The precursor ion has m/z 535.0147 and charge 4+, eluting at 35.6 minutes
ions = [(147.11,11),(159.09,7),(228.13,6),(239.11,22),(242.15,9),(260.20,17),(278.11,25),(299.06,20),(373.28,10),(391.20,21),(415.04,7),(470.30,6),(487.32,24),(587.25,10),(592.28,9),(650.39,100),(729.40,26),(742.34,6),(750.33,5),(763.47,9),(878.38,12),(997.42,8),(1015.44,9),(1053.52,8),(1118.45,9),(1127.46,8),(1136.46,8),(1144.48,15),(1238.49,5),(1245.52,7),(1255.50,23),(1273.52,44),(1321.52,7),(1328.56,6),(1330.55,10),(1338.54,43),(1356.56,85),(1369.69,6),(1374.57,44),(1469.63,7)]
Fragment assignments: y1 147.11, y2 260.20, y3 373.28, y4 487.32, y5 650.39, y6 763.47, b2 239.11, b5 587.25, b6 750.33, b7 878.38, b8 1015.44, b9 1144.48, b10 1273.52, b11 1374.57, y4-NH3 470.30, b8-H2O 997.42, b9-NH3 1127.46, b10-H2O 1255.50, b11-H2O 1356.56, b12-H2O 1469.63, a10 1245.52, internal NL 228.13, internal NY 278.11, internal IYN 391.20
Best hit: HTFSNYQHEETIYNLLK [99%]
Molecular formula: C97H141N25O30
Precursor mass error: +1.0 ppm
Explained intensity: 74%

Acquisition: Enzyme used for proteolysis: trypsin. The mass spectrometer was Q Exactive Plus.